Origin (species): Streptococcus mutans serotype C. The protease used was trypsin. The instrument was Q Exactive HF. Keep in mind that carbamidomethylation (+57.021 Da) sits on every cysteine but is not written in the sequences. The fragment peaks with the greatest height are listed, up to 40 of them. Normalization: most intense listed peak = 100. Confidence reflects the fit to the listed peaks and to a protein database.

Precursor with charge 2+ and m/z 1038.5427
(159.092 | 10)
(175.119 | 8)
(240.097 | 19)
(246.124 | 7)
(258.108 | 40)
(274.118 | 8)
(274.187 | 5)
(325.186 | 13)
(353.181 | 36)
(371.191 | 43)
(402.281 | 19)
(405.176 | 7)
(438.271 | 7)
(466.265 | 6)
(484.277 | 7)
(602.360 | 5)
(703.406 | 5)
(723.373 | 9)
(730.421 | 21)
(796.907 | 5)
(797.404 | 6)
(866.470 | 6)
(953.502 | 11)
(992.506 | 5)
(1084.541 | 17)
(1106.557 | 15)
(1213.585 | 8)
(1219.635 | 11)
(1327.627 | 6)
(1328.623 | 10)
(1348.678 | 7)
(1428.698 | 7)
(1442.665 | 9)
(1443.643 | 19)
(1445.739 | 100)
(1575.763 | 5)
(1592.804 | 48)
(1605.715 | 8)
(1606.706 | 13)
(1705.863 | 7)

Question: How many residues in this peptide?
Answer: Number of residues: 17.

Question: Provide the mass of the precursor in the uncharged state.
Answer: The m/z less the proton mass (1.00728), all multiplied by 2, is 2075.071 Da.

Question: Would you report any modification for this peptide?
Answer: Modifications to report: none.

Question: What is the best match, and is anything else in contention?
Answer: EQLIFPEINFDNVDKVR, probability 99%

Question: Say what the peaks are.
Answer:
| m/z | ion |
|---|---|
| 175.119 | y1+ |
| 240.097 | b2-H2O+ |
| 258.108 | b2+ |
| 274.187 | y2+ |
| 353.181 | b3-H2O+ |
| 371.191 | b3+ |
| 402.281 | y3+ |
| 466.265 | b4-H2O+ |
| 484.277 | b4+ |
| 723.373 | y12++ |
| 730.421 | y6+ |
| 796.907 | y13++ |
| 797.404 | y13++ isotope |
| 953.502 | b8-NH3+ |
| 992.506 | y8+ |
| 1106.557 | y9+ |
| 1219.635 | y10+ |
| 1348.678 | y11+ |
| 1428.698 | y12-NH3+ |
| 1445.739 | y12+ |
| 1575.763 | y13-NH3+ |
| 1592.804 | y13+ |
| 1705.863 | y14+ |

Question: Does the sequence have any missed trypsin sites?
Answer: Yes: after K15 (1 in all).